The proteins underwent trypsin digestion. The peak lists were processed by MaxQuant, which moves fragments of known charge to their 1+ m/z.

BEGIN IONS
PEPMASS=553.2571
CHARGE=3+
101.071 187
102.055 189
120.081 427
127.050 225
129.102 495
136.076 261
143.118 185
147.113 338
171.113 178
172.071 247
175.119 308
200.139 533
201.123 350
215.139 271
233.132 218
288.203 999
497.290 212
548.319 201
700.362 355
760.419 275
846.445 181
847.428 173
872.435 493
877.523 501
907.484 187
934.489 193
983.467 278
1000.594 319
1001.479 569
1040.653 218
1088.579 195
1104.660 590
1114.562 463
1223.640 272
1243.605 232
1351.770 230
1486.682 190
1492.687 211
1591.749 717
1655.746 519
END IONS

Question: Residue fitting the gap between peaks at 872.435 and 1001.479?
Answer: The two peaks differ by 129.044; this matches glutamate (E), residue mass 129.043.

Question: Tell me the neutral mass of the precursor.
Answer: 1656.749 Da. Working: subtract the proton mass 1.00728 from the m/z, then multiply by 3.

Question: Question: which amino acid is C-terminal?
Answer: Arginine, i.e. R.

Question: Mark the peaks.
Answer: 288.20 -> y2; 1001.48 -> y8; 872.44 -> y7; 1114.56 -> y9; 120.08 -> imm(F); 175.12 -> y1; 983.47 -> y8-H2O; 172.07 -> b2; 1243.61 -> y10; 1486.68 -> y12; 102.06 -> imm(E)

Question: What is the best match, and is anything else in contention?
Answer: GNNEELEFNHADLR - 0.99